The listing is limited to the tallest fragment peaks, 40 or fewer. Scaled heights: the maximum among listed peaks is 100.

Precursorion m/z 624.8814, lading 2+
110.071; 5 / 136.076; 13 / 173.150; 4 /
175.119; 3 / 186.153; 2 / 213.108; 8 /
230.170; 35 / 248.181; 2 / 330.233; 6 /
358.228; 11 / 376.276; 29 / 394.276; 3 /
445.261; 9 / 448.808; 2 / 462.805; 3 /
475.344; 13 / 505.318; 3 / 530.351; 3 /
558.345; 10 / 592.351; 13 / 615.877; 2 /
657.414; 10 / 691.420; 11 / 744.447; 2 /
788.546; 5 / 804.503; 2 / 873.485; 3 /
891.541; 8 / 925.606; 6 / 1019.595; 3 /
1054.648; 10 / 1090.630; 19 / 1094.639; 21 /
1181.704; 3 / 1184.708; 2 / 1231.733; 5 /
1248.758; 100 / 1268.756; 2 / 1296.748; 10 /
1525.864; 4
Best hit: [TMT6plex]-QSIVSEK[TMT6plex]
Confidence in the match: 99%
Lower-ranked matches: none found
PTMs: a TMT 6/10/11-plex tag on the N-terminus and a TMT 6/10/11-plex tag on K7; Formula: C49[13C]8H99N11[15N]2O17; Calculated mass: 1247.7491 Da; Precursor error: -0.7 ppm; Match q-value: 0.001; Taxon: Homo sapiens; Precursor neutral mass: 1247.748 Da; Stretches of unproven order: none
Annotated peaks: 1248.76 = p+, 230.17 = tag ion, 376.28 = y1+, 592.35 = y3+, 358.23 = b1+, 691.42 = y4+, 558.35 = b3+, 657.41 = b4+, 445.26 = b2+, 891.54 = y6+, 330.23 = a1+, 505.32 = y2+, 873.49 = b6+, 530.35 = a3+, 615.88 = p-H2O++, 744.45 = b5+, 804.50 = y5+

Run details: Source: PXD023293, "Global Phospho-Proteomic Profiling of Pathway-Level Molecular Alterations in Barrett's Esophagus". Biological source: Homo sapiens. Recorded for this sample: material: esophageal biopsy; multiplexed: Barrett's esophagus, paired adjacent normal and non-Barrett's control biopsies. Protease: trypsin. What were the spectra measured on? Q Exactive HF-X. These are deconvoluted peaks, so an ion of higher charge, the precursor included, can appear at its 1+ m/z.